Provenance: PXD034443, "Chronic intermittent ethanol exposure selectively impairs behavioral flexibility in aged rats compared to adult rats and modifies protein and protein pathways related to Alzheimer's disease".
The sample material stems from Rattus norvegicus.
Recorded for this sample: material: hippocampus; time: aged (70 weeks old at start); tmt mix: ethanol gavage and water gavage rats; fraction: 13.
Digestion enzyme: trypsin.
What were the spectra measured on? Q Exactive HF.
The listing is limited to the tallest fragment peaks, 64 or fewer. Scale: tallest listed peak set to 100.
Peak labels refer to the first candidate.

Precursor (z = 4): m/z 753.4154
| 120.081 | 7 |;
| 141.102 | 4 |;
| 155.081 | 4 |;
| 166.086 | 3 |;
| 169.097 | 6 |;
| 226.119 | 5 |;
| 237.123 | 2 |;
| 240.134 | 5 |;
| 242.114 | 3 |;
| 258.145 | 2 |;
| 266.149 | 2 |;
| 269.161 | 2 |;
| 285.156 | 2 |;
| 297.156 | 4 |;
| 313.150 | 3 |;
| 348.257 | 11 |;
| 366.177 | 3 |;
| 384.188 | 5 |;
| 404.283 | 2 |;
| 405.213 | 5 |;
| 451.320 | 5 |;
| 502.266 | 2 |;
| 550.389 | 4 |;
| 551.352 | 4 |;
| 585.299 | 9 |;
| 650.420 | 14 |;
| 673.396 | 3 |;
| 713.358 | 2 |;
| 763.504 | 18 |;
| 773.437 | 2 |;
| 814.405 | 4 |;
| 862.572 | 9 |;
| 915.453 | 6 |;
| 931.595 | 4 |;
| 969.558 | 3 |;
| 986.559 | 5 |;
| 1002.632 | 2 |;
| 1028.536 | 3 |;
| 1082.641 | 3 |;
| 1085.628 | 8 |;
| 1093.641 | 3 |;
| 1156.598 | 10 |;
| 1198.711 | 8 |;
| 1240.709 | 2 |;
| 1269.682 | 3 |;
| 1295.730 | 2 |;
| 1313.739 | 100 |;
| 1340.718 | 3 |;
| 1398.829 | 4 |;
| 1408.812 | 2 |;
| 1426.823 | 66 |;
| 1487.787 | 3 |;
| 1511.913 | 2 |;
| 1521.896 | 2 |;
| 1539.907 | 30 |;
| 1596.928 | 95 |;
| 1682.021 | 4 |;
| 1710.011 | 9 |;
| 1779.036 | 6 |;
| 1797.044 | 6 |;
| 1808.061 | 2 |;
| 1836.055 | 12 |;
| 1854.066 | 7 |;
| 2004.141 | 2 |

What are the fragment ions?
585.30 (y5), 713.36 (y6), 814.41 (y7), 915.45 (y8), 1028.54 (y9), 1156.60 (y11), 1269.68 (y12), 1340.72 (y13), 1487.79 (y14), 404.28 (b1), 551.35 (b2), 650.42 (b3), 763.50 (b4), 862.57 (b5), 1093.64 (b7), 1240.71 (b8), 120.08 (Imm-F)

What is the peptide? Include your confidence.
[TMTpro]-VFVLVC[Carbamidomethyl]AFPSVFAIGALTTQPESPR (0.99)

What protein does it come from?
Synaptic vesicle glycoprotein 2A (Sv2a, Q02563), residues 335 to 359.

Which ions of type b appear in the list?
b1, b2, b3, b4, b5, b7 and b8.

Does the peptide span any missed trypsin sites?
None.